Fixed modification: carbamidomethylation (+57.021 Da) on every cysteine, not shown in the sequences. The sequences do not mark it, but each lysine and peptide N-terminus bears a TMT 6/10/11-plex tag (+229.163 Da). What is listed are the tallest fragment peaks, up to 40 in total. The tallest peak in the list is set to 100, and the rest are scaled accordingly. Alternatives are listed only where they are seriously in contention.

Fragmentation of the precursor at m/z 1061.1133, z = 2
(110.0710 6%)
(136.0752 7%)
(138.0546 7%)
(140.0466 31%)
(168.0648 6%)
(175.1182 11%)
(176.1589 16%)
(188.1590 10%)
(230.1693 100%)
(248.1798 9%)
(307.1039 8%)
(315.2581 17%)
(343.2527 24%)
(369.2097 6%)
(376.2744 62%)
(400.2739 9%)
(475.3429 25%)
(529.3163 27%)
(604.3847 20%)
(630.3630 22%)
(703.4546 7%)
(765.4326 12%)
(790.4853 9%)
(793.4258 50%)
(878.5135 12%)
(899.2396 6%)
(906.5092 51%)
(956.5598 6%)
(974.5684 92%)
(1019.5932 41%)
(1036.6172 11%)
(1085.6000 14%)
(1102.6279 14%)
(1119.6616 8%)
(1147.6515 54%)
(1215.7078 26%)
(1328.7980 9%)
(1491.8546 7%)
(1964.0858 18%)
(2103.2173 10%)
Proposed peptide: IGETYILQPSSVEVK, 0.99
Mods: only the fixed ones
Elemental formula: C91[13C]8H163N19[15N]2O29
Mass error: -0.7 ppm
Share of listed intensity explained: 82%
Backbone bonds with an ion: 13 of 14
Protein match: Uncharacterized protein (NEMVEDRAFT_v1g137344, A7SXZ7)
Residues: 266-280
Taxon: Nematostella vectensis
Observed mass: 2120.212 Da
Order taken from the database: P9-S10
What each peak is:
* 230.1693 = tag ion
* 974.5684 = y7
* 376.2744 = y1
* 1147.6515 = b8
* 906.5092 = b6
* 793.4258 = b5
* 1019.5932 = b7
* 529.3163 = b3
* 1215.7078 = y9
* 475.3429 = y2
* 343.2527 = b1
* 630.3630 = b4
* 604.3847 = y3
* 315.2581 = a1
* 1102.6279 = y8
* 1085.6000 = y8-NH3
* 765.4326 = a5
* 878.5135 = a6
* 1328.7980 = y10
* 790.4853 = y5
* 400.2739 = b2
* 1119.6616 = a8
* 1491.8546 = y11
* 136.0752 = imm Y
* 703.4546 = y4
* 956.5598 = y7-H2O

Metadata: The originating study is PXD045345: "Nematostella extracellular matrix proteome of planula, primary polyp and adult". organism=Nematostella vectensis. Recorded for this sample: material: decellularized mesoglea (extracellular matrix). The sample was digested using trypsin. Instrument of acquisition: Q Exactive.